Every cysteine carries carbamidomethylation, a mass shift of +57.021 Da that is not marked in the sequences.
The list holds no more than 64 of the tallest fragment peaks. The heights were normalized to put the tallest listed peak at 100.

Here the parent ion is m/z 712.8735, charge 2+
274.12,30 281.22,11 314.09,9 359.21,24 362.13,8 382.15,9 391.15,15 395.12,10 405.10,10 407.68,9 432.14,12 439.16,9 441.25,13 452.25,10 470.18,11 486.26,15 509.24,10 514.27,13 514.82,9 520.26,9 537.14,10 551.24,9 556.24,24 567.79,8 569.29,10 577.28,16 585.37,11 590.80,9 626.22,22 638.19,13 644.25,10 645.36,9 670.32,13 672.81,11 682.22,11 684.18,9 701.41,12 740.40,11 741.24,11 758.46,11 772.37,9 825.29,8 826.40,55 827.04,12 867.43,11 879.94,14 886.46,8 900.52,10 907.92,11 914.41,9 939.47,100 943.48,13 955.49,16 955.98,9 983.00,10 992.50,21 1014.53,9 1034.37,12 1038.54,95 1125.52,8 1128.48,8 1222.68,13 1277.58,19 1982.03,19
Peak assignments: 452.25: y4, 826.40: y8, 939.47: y9 +I, 1038.54: y10 +V, 1222.68: y12 +AI, 274.12: b3 +MAA, 955.49: b10-H2O
Possible identities: {"MAAIVIDTGTGFTK": 0.90}
Mods: none | Calculated monoisotopic mass: 1423.7381 Da | Precursor mass error: -4.0 ppm | Matched intensity: 33% | Bonds covered: 6 of 13 | Organism: Mus musculus | Measured neutral mass: 1423.732 Da | Order not fixed by the main ion series: M1-A2, D7-T10, G11-K14

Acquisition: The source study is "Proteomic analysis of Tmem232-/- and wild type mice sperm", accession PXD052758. The sample was sourced from Mus musculus. Sample conditions: material: sperm from caudal epididymis; time: 8 weeks old; multiplexed genotypes: Tmem232 knockout and wild type. The enzyme used for digestion was trypsin. Spectrometer: timsTOF Pro. Fragment m/z values are singly charged equivalents where a charge could be assigned, and as recorded otherwise.